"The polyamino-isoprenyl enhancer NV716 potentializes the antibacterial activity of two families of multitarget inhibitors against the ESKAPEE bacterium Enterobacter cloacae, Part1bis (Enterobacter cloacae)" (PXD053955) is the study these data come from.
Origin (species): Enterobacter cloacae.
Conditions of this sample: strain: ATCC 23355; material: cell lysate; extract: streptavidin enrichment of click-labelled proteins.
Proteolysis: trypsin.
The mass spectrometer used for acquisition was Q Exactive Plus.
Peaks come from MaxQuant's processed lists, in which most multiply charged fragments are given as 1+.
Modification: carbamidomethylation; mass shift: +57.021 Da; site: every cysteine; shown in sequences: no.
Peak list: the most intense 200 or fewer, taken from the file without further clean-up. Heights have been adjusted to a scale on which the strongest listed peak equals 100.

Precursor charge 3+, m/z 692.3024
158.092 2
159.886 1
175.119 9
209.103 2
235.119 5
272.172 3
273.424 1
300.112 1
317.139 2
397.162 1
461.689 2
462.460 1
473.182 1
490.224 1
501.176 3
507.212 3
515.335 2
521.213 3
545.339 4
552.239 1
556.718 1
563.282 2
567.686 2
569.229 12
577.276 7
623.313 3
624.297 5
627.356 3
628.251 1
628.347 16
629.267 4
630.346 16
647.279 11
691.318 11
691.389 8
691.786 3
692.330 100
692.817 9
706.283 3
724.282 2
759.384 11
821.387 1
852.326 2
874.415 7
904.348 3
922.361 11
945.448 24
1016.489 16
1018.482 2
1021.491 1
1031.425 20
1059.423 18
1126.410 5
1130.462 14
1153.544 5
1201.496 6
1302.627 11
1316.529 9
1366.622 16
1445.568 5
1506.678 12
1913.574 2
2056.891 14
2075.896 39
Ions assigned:
  158.092 y1-17
  175.119 y1
  209.103 int HA
  300.112 b2-17
  317.139 b2
  397.162 b6(2+)
  461.689 b7(2+)
  521.213 b8-18(2+)
  556.718 b9-18(2+)
  569.229 b4
  577.276 y10(2+)
  630.346 y5
  706.283 b5
  759.384 y6
  874.415 y7
  904.348 b7-18
  922.361 b7
  945.448 y8
  1016.489 y9
  1031.425 a8
  1059.423 b8
  1130.462 b9
  1153.544 y10
  1201.496 b10
  1316.529 b11
  1445.568 b12
  1506.678 y13
Suggested sequence: CRHDHSEHAADEPCVVR
Reliability: 99%
Chemical formula: C82H127N31O29S2 | Monoisotopic mass: 2073.8857 Da | Precursor mass error: -0.2 ppm | Share of listed intensity explained: 43% | Bond coverage: 11 of 16 | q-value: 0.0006 | Observed mass: 2073.885 Da